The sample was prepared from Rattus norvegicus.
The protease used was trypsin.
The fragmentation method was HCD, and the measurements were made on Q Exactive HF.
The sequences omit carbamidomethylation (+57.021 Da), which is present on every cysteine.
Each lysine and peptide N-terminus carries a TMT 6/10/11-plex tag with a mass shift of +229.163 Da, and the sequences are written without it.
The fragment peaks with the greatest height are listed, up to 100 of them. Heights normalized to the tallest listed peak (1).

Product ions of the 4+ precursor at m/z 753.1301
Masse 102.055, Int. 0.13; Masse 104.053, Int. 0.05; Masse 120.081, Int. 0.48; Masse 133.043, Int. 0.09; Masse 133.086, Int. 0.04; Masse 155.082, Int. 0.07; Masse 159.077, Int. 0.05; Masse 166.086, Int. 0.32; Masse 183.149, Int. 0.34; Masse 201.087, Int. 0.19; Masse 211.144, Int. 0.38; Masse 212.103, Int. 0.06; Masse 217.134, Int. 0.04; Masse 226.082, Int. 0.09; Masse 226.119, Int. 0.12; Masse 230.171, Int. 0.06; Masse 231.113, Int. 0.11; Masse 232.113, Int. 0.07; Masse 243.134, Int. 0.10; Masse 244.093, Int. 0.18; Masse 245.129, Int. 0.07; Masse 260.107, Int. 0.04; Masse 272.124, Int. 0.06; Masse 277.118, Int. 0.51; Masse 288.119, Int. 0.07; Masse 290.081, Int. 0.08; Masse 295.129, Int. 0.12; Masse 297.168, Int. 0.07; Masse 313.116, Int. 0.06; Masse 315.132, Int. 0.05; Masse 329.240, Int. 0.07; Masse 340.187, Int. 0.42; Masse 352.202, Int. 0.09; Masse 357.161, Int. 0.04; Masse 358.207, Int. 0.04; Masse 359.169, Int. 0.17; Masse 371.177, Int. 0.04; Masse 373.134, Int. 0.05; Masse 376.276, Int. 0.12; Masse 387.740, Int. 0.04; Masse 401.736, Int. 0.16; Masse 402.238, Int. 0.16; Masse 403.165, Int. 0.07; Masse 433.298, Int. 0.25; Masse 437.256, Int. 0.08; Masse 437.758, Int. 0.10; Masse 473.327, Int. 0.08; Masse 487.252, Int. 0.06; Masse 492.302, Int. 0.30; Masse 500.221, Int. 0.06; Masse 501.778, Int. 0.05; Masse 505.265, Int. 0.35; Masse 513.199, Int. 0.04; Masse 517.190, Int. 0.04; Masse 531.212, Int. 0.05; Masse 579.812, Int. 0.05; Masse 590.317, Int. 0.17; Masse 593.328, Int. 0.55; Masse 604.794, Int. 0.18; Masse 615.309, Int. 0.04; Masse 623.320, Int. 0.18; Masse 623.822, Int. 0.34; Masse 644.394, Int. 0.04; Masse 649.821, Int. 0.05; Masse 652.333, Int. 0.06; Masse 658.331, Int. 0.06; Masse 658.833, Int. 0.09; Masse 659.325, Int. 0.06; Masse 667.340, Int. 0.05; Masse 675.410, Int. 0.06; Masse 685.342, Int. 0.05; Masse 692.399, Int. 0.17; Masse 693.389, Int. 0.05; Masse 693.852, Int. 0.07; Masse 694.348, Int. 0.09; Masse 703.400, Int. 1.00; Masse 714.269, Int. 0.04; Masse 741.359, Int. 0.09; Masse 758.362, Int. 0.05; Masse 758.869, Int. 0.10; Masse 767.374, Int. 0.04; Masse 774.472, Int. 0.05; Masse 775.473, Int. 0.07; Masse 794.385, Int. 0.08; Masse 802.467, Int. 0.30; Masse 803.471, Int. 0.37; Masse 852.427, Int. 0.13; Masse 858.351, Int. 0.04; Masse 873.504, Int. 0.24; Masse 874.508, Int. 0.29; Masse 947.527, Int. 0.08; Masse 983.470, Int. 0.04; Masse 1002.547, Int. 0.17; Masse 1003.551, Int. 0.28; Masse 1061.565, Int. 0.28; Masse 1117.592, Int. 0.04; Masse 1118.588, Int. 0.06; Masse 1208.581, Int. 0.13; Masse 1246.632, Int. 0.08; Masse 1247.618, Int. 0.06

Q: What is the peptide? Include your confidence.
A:
  SLCIPFNPLCELQPGAMCVCGK: very strong, 99%

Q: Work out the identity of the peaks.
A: y1 376.276; y2 433.298; y3 593.328; y3++ 297.168; y4 692.399; y5 852.427; y6 983.470; y9 1208.581; y9++ 604.794; b3 590.317; b4 703.400; b6 947.527; b7 1061.565; a4 675.410; internal PGA 226.119; internal GAM 260.107; internal PGAM 357.161; internal PFN 359.169; internal CIP 371.177; internal LCE 403.165; internal PLCE 500.221; internal PGAMC 517.190; internal PLCELQ 741.359; immonium E 102.055; immonium M 104.053; immonium F 120.081; immonium C(cam) 133.043; whole tag 230.171

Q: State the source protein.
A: Bifunctional glutamate/proline--tRNA ligase (Eprs1, A0A8I6GJ92), residues 1485 to 1506; number of other genes with the same peptide: 1.

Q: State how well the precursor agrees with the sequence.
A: Calc. m/z 753.1278, error +3.1 ppm.

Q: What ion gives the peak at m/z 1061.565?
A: The ion b7 gives the peak at m/z 1061.565; it corresponds to the first 7 residues (SLCIPFN), charge 1+.

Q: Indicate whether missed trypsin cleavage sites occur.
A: Missed cleavages: none.